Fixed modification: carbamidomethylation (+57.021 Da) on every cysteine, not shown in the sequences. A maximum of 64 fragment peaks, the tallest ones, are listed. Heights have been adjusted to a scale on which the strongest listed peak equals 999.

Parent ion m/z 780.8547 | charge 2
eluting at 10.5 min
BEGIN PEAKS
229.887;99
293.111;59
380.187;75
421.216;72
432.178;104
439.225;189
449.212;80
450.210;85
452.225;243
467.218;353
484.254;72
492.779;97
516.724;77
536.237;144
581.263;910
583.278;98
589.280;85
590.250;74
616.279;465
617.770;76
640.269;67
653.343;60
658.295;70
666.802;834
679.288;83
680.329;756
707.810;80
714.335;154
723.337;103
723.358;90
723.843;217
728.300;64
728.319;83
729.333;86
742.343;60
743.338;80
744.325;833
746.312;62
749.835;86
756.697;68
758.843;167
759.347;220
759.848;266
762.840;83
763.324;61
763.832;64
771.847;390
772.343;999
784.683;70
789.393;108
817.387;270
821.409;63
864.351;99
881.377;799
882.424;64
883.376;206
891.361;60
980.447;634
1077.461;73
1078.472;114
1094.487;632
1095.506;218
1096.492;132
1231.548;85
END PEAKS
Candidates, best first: {"DITHNVHYENYR": "near certain"}
PTMs: none
Monoisotopic mass: 1559.7117 Da
Cleavages seen: 9 of 11
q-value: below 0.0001
Observed mass: 1559.695 Da
Assignments:
m/z 293.11: int(YE)
m/z 439.23: a4+
m/z 449.21: b4-H2O+
m/z 452.23: y3+
m/z 467.22: b4+
m/z 581.26: b5+
m/z 616.28: y9++
m/z 658.30: y10-NH3++
m/z 666.80: y10++
m/z 680.33: b6+
m/z 714.34: y11-H2O++
m/z 723.34: y11++
m/z 744.33: y5+
m/z 771.85: precursor-H2O++
m/z 772.34: precursor-NH3++
m/z 789.39: a7+
m/z 817.39: b7+
m/z 864.35: y6-NH3+
m/z 881.38: y6+
m/z 980.45: b8+
m/z 1077.46: y8-NH3+
m/z 1094.49: y8+
m/z 1231.55: y9+

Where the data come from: The sample: organism: Macaca fascicularis; material: sperm. enzyme=trypsin. Instrument used: timsTOF Pro.